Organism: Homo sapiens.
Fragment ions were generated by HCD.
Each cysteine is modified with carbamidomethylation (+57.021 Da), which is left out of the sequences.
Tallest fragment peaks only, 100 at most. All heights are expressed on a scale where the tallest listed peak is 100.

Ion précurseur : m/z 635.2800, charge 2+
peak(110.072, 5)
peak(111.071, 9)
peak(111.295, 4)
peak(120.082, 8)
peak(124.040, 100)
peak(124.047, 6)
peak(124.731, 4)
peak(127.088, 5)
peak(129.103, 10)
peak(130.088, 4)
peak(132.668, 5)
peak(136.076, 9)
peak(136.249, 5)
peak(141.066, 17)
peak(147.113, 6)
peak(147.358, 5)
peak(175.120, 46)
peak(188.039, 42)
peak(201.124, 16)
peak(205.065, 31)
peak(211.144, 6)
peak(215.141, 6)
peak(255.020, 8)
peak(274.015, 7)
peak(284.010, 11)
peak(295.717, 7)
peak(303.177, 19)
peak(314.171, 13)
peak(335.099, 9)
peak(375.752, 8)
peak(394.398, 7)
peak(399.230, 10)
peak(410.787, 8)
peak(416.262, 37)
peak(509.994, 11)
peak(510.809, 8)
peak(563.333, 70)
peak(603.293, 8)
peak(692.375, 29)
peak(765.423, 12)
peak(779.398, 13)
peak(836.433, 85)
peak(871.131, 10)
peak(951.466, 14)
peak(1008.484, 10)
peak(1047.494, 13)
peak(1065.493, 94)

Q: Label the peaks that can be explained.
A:
ion	m/z
y(1) +R	175.120
y(2) +Q	303.177
y(3) +L	416.262
y(4) +F	563.333
y(5) +E	692.375
y(6) +S	779.398
y(7) +G	836.433
y(8) +D	951.466
y(9) +G	1008.484
y(10) +G	1065.493
b(2) +GM[Oxidation]	205.065
y(3)-NH3	399.230
y(10)-H2O	1047.494
b(2)-CH4SO	141.066
immonium F	120.082

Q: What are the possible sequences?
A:
  GM[Oxidation]GGDGSEFLQR: 99%

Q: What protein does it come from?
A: Protein HEXIM1 (HEXIM1, O94992), residues 254 to 265.

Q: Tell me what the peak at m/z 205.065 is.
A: m/z 205.065 is due to b(2), that is, the first 2 residues (GM), charge 1+.

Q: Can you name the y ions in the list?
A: y1, y2, y3, y4, y5, y6, y7, y8, y9 and y10.

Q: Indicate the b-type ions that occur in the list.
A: b2.